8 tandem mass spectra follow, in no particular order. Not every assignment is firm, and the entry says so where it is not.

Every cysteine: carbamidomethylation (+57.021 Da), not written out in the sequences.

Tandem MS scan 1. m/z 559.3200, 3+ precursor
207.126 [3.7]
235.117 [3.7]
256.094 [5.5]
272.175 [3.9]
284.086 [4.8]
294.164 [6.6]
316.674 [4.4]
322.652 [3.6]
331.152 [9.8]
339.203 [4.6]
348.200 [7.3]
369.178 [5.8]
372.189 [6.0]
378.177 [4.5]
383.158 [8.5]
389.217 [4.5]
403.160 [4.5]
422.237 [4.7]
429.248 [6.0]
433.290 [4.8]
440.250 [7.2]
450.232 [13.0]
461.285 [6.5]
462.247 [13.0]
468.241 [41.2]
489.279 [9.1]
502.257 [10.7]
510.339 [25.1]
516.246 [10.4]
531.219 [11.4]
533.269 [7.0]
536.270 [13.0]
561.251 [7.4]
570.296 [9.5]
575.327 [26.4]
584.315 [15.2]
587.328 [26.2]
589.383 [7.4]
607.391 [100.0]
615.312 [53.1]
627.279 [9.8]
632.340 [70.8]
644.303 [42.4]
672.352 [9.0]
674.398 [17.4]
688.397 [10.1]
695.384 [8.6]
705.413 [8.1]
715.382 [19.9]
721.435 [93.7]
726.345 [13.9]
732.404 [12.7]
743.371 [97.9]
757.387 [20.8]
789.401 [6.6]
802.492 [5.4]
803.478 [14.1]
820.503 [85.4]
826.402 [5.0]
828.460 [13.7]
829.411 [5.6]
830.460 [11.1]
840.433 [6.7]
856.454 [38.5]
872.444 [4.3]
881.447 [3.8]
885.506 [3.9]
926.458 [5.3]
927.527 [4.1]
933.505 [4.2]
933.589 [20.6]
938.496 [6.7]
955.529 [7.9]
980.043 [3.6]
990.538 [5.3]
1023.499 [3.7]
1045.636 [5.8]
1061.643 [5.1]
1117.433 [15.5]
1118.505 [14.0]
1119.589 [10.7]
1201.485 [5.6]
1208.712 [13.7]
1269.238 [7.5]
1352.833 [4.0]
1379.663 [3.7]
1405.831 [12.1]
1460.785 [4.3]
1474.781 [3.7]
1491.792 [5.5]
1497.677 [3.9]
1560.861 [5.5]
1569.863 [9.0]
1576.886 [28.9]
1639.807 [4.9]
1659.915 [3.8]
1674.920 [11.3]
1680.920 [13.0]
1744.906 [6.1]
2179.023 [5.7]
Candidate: VLS[Dehydrated]GEFQIVNPHLLK, low; VLSGE[Dehydrated]FQIVNPHLLK, low
Localization is not certain.
Species: Mus musculus
Fragment annotation for the leading candidate:
ion	m/z
y5	607.391
b7	743.371
y6	721.435
y7	820.503
b6	615.312
b5	468.241
b8	856.454
y14	1576.886
y4	510.339
y8	933.589
y7-NH3	803.478
b7-NH3	726.345
a8	828.460
y10	1208.712
internal NPHL	462.247
b5-H2O	450.232
y13(2+)	732.404
b9	955.529
internal PHL	348.200
a5	440.250
b9-NH3	938.496
internal PHLL	461.285
internal LS[Dehydrated]GE	369.178
internal S[Dehydrated]GE	256.094
y9	1061.643
b4	339.203
internal S[Dehydrated]GEF	403.160
internal FQI	389.217
a9	927.527
internal PH-CO	207.126
internal PH	235.117

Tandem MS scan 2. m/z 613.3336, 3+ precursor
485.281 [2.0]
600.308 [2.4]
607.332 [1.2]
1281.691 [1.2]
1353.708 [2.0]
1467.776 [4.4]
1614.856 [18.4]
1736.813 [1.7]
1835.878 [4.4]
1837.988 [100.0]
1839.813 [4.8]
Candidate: QIFS[Dehydrated]VILRPSDDNPVR, very low
Fragment annotation:
ion	m/z
parent	1837.988
b13	1467.776
y5	600.308
y4	485.281
b12	1353.708
parent-H2O(3+)	607.332
y11	1281.691

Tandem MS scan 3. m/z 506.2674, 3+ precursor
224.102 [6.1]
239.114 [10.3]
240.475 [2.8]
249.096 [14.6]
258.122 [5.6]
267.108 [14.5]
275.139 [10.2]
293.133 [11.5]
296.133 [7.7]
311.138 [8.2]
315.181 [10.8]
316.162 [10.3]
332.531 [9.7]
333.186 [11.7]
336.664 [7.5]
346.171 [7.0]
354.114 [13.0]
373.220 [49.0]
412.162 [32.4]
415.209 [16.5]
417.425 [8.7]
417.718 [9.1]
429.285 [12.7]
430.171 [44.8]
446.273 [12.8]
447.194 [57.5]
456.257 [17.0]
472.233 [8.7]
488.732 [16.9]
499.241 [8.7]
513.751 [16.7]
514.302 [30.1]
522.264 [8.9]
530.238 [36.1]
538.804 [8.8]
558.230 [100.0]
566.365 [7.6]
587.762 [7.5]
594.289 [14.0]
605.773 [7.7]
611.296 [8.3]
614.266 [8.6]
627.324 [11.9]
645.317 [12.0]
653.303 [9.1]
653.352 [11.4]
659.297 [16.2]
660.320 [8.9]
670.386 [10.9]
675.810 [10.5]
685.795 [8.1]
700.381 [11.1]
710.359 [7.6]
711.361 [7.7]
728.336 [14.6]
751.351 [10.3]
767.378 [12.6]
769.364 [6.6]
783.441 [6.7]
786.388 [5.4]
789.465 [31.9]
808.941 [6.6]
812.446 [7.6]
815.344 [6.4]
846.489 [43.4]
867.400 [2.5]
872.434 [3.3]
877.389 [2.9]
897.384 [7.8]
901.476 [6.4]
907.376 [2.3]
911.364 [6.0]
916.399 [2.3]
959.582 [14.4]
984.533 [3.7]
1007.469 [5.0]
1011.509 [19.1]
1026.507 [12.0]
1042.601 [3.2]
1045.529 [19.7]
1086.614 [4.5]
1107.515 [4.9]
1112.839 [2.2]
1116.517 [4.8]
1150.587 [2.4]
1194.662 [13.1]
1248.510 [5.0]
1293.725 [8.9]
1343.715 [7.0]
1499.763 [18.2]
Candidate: HEYQLGFT[Dehydrated]LIWK, medium
Fragment annotation:
ion	m/z
b4	558.230
b3	430.171
y7	846.489
a4	530.238
b3-H2O	412.162
y6	789.465
b6	728.336
b2-H2O	249.096
b2	267.108
y3	446.273
y2-H2O	315.181
a2	239.114
y2-NH3	316.162
b5-H2O	653.303

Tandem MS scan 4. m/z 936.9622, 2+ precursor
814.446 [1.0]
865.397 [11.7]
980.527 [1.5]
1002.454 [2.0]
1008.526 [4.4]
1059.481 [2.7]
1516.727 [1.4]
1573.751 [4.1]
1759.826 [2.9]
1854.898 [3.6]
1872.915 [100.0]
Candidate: IWGGSLSLGHPFGATGCR, fairly high
Molecular formula: C83H125N25O23S
Precursor error: -0.1 ppm
Species: Mus musculus
Fragment annotation:
ion	m/z
parent	1872.915
y8	865.397
b10	1008.526
y16	1573.751
y17	1759.826
y10	1059.481
y9	1002.454
a10	980.527
y15	1516.727
b8	814.446

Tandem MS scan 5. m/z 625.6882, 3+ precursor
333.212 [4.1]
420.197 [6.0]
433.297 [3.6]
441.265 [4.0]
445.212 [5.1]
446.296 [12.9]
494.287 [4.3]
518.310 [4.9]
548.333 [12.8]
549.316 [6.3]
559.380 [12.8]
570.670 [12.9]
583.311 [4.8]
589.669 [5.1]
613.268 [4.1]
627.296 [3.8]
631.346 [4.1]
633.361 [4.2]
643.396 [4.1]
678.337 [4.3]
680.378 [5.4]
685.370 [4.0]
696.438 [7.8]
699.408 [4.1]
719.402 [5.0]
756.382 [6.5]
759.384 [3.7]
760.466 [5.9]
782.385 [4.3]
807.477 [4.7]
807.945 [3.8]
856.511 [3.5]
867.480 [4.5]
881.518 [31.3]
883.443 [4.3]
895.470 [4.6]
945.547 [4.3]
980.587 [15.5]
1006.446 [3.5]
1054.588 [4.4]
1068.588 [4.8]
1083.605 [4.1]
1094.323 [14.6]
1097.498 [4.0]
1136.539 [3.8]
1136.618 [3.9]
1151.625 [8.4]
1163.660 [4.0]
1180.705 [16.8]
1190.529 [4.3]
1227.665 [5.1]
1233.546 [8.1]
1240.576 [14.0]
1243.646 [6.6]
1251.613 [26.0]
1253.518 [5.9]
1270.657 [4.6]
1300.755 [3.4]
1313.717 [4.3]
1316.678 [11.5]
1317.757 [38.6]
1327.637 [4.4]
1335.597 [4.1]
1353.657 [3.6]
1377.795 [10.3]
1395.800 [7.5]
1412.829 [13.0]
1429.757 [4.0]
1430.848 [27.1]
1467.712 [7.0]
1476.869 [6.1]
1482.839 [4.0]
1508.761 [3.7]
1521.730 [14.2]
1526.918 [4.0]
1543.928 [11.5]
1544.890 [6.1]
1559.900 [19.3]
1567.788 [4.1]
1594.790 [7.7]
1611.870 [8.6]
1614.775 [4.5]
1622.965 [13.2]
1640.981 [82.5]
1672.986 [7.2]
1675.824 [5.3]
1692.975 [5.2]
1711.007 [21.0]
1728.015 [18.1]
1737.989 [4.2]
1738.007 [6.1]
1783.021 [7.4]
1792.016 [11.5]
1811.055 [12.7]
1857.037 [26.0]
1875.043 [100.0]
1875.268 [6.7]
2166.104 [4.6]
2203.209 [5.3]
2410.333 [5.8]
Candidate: M[Oxidation]SPLLHSLVGQHILSVK, high
Molecular formula: C84H143N23O23S
Precursor error: -1.1 ppm
Species: Mus musculus
Fragment annotation:
ion	m/z
parent	1875.043
y15	1640.981
y12	1317.757
y8	881.518
y13	1430.848
y16	1728.015
y11	1180.705
y9	980.587
y15-H2O	1622.965
y13-H2O	1412.829
y4	446.296
y5	559.380
b12	1316.678
y14	1543.928
b15-H2O	1611.870
y6	696.438
b4	445.212
y7-NH3	807.477
b8	895.470
a8	867.480
b7	782.385
y3	333.212
y8(2+)	441.265
b13	1429.757

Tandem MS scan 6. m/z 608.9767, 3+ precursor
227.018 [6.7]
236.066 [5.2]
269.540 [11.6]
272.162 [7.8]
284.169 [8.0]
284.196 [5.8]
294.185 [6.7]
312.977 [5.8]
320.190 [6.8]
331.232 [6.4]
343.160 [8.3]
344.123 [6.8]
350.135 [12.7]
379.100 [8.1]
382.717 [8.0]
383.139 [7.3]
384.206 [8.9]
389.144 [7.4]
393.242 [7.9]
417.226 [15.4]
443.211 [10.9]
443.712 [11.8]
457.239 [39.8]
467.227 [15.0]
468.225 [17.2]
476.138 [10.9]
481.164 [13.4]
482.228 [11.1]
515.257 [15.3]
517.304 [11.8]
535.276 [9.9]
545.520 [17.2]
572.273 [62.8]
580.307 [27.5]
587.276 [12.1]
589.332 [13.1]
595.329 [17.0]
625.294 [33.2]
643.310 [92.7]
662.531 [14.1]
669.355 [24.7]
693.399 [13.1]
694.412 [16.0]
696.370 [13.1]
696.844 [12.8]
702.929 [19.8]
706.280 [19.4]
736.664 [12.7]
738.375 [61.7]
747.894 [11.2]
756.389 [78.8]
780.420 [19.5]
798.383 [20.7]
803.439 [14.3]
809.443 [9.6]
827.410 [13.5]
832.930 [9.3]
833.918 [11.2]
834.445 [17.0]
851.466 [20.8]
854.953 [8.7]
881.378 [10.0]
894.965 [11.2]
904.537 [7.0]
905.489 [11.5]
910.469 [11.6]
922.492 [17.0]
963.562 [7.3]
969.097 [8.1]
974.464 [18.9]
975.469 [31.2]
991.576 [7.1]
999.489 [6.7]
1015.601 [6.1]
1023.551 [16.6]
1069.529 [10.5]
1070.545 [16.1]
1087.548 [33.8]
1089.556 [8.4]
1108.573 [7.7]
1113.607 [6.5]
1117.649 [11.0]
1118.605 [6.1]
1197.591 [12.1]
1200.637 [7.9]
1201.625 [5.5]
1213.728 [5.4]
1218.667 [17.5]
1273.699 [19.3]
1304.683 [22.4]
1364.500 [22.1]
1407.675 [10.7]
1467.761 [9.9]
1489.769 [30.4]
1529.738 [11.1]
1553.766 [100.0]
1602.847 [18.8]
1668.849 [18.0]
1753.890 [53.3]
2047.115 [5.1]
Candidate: ASITDHLIAM[Oxidation]LADYFK, high
Molecular formula: C83H129N19O25S
Precursor error: -2.5 ppm
Species: Mus musculus
Fragment annotation:
ion	m/z
y13	1553.766
y5	643.310
y6	756.389
y4	572.273
b7	738.375
y15	1753.890
y3	457.239
y9	1087.548
b6	625.294
y13-CH4SO	1489.769
y11(2+)	669.355
b13-CH4SO	1304.683
b8	851.466
y11-CH4SO	1273.699
y8	974.464
y14-CH4SO	1602.847
b9	922.492
y9-CH4SO	1023.551
b8-H2O(2+)	417.226
internal ITDH	467.227
internal ADY	350.135
y7-NH3(2+)	443.712
y8-CH4SO	910.469
y14(2+)	833.918
y7-H2O(2+)	443.211
b10	1069.529
b10(2+)	535.276
y10	1200.637
b3	272.162
y2	294.185

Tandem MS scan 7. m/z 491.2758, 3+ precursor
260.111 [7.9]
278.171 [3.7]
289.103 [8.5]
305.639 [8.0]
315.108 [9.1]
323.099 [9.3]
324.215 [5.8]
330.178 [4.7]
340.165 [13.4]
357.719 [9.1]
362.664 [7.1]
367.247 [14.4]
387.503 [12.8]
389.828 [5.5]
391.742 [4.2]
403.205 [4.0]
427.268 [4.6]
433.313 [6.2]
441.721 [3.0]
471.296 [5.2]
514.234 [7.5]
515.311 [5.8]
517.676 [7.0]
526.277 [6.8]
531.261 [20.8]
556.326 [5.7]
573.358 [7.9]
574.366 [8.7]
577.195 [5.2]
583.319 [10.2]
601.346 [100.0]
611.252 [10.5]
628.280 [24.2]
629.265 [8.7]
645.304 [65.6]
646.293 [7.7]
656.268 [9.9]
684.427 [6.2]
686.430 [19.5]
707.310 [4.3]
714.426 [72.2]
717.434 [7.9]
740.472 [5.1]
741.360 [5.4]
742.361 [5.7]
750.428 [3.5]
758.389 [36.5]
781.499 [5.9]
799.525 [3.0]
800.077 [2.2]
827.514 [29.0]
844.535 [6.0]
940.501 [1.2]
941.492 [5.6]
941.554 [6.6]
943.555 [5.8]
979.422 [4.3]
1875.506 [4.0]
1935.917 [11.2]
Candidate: RPLFSLLNQNNR, high
Molecular formula: C64H106N22O18
Precursor error: +0.0 ppm
Species: Mus musculus
Fragment annotation:
ion	m/z
b5	601.346
b6	714.426
y5	645.304
y6	758.389
b7	827.514
y5-NH3	628.280
y4	531.261
a6	686.430
b3	367.247
b10-H2O(2+)	583.319
b6(2+)	357.719
y4-NH3	514.234
b8	941.554
y8-NH3	941.492
y6-NH3	741.360
y3	403.205
y8-H2O	940.501

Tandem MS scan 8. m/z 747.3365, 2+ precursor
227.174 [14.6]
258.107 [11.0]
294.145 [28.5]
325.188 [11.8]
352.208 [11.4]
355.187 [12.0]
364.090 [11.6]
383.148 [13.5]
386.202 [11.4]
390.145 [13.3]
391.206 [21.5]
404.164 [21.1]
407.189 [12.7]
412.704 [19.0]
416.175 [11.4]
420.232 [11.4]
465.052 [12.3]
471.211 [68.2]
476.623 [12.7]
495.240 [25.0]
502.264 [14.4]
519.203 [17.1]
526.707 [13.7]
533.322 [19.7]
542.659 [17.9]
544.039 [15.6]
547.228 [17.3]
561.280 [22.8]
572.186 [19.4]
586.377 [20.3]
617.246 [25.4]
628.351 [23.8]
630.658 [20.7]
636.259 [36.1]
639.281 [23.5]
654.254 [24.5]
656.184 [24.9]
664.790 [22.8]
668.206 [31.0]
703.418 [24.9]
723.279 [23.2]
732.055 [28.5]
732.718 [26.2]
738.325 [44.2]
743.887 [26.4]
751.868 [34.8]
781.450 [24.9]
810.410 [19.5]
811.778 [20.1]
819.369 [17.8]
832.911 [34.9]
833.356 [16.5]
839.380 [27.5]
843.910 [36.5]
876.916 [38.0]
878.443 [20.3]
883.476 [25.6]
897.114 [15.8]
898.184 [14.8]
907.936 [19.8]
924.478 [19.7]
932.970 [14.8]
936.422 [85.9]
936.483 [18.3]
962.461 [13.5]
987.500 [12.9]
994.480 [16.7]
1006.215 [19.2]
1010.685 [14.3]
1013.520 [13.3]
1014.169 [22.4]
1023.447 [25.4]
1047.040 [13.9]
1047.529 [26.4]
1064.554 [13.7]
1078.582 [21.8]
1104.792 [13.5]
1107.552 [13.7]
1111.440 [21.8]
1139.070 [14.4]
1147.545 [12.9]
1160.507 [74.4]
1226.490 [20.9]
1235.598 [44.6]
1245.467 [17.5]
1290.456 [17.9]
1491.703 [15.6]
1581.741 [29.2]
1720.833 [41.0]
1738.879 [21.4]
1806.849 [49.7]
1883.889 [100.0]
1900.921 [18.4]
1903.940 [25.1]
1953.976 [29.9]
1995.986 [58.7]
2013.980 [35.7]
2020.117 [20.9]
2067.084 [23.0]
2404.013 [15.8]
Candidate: FWHSPECEFVR, low
Fragment annotation:
ion	m/z
y7	936.422
y9	1160.507
b3	471.211
parent-H2O(2+)	738.325
y6	839.380
y8	1023.447
y10-H2O(2+)	664.790

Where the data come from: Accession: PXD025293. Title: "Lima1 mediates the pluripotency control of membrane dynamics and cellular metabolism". The analysed material came from Mus musculus. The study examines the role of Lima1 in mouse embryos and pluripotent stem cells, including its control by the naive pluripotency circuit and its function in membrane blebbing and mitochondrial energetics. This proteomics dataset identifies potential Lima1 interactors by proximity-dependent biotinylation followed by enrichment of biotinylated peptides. Digestion protease: trypsin. Instrument of acquisition: timsTOF Pro. Processing: isotope clusters collapsed and converted to charge 1; other peaks left as measured.